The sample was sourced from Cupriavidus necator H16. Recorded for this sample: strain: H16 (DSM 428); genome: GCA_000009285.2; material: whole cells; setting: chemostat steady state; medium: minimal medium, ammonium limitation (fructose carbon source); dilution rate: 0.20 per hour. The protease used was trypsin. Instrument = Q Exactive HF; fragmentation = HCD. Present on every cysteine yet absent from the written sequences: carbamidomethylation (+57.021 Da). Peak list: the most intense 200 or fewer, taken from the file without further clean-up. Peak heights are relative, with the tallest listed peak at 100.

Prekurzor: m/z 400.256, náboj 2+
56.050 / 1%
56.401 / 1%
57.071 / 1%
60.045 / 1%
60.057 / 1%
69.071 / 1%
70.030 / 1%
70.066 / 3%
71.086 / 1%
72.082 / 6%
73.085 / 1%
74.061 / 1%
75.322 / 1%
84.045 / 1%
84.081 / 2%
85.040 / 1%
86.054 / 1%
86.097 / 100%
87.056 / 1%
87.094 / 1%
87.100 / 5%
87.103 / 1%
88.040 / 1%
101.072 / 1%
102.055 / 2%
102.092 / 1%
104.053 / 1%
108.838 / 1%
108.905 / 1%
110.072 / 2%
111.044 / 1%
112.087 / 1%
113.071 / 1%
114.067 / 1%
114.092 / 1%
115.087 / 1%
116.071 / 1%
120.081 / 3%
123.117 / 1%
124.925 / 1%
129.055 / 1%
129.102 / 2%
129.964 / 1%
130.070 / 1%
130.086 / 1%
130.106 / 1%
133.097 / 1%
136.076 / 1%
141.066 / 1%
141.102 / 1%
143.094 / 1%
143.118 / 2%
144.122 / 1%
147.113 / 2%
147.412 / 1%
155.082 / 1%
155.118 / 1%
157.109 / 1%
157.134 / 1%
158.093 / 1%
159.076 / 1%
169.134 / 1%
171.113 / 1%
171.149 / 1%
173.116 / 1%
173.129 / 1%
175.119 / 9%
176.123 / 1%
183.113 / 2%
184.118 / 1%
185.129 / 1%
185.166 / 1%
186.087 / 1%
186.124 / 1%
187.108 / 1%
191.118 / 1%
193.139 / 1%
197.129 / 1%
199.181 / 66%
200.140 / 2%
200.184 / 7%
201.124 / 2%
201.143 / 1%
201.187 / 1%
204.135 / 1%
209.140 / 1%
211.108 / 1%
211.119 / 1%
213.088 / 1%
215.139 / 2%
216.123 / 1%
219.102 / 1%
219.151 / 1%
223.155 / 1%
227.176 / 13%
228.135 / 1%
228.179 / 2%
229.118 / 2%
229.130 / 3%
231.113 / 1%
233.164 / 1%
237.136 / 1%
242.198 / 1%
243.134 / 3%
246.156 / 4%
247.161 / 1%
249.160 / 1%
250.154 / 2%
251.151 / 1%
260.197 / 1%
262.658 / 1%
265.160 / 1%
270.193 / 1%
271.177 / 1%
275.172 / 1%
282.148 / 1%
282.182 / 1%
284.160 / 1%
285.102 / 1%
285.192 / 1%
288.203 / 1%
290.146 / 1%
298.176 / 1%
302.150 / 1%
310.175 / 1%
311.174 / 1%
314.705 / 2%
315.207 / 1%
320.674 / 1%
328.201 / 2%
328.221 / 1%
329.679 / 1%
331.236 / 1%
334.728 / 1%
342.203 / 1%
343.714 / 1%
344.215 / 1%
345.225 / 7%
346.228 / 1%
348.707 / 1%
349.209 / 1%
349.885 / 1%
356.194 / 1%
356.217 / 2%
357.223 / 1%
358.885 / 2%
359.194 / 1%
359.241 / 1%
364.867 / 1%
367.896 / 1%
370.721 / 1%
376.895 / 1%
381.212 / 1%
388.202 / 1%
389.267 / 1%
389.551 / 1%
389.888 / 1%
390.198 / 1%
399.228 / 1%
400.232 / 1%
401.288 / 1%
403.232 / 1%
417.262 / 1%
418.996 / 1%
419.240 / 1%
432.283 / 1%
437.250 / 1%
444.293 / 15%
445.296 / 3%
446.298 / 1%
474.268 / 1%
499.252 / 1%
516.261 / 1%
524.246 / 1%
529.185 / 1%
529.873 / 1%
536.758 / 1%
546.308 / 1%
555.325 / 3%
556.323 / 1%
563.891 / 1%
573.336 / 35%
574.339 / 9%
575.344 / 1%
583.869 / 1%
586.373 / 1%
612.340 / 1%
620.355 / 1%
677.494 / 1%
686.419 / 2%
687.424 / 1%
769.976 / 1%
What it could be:
  LIEVVAR: near certain, 99%
Formula: C36H66N10O10
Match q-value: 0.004
Measured neutral mass: 798.497 Da
Cleavage: one end was not made by the enzyme
Residues whose order the peaks leave open: none
Annotation: immonium V (72.082); immonium V M+1 (73.085); immonium E-18 (84.045); immonium L/I (86.097); immonium L/I M+1 (87.100); immonium E (102.055); immonium R-17 (112.087); internal VA-28 (143.118); internal VA-28 M+1 (144.122); y1-18 (157.109); y1-17 (158.093); internal VA (171.113); y1 (175.119); y1 M+1 (176.123); a2 (199.181); a2 M+1 (200.184); internal EV-28 (201.124); a2 M+2 (201.187); internal EV-18 (211.108); internal IE-28 (215.139); b2 (227.176); b2 M+1 (228.179); internal EV (229.118); y2-17 (229.130); internal IE (243.134); y2 (246.156); y2 M+1 (247.161); y3-17 (328.201); a3 (328.221); internal IEV (342.203); y6^2 (343.714); y6^2 M+1 (344.215); y3 (345.225); y3 M+1 (346.228); b3 (356.217); b3 M+1 (357.223); y4 (444.293); y4 M+1 (445.296); y4 M+2 (446.298); y5-18 (555.325); y5 (573.336); y5 M+1 (574.339); y5 M+2 (575.344); y6 (686.419); y6 M+1 (687.424)